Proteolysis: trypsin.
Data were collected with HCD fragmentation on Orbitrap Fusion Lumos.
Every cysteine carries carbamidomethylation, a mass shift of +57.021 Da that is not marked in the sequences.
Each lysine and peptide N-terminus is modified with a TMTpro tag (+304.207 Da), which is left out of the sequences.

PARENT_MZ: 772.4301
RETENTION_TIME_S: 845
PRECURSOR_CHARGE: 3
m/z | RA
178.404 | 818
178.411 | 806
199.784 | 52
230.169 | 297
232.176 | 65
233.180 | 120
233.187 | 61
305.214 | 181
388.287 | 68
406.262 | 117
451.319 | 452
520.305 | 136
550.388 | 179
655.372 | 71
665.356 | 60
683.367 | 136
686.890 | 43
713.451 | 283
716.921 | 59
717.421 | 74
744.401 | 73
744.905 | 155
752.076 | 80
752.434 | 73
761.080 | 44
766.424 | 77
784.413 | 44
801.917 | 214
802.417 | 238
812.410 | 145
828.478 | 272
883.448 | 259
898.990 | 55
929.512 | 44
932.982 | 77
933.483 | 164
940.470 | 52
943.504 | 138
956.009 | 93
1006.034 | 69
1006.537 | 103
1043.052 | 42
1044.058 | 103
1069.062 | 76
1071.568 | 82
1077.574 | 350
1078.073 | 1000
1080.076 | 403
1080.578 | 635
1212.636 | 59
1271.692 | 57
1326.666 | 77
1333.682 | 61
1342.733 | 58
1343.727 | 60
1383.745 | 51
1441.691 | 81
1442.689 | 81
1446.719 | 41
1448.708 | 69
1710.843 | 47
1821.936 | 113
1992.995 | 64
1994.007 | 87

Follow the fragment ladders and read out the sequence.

Precursor m/z 772.4301 at 3+ works out to 2314.268 Da neutral mass.

Stepping through the y ions from the C-terminus, beginning from water plus a proton (19.018):
y1 451.319: +432.301 = K(+304.21)
y2 550.388: +99.069 = V
y3 713.451: +163.063 = Y
y4 828.478: +115.027 = D
y5 943.504: +115.026 = D
Going from the last y ion to the whole peptide (MH+): 1371.77 = a stretch that the mass alone does not identify

From the N-terminus, the b series, with one proton (1.007) as its origin:
b1 406.262: +405.255 = T with the terminal +304.21
b2 520.305: +114.043 = N
b3 683.367: +163.062 = Y
b4 812.410: +129.043 = E
b5 883.448: +71.038 = A
b6 940.470: +57.022 = G

Given the precursor mass, the b ion at 940.470 and the y ion at 943.504 break bonds that are 432.31 apart: K(+304.21)

TNYEAGKDDYVK is the matched peptide, and its calculated mass is 2314.263 Da.

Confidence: 99%
Fragment matches: cleaved tag 305.214 | b(1) 406.262 | y(1) 451.319 | b(2) 520.305 | y(2) 550.388 | a(3) 655.372 | b(3)-18 665.356 | b(3) 683.367 | b(7)(2+) 686.890 | y(3) 713.451 | y(7)(2+) 716.921 | y(7)(2+) isotope 717.421 | b(8)(2+) 744.401 | y(8)(2+) 752.434 | precursor-18(3+) 766.424 | a(4) 784.413 | b(9)(2+) 801.917 | b(9)(2+) isotope 802.417 | b(4) 812.410 | y(4) 828.478 | b(5) 883.448 | b(11)(2+) 932.982 | b(11)(2+) isotope 933.483 | b(6) 940.470 | y(5) 943.504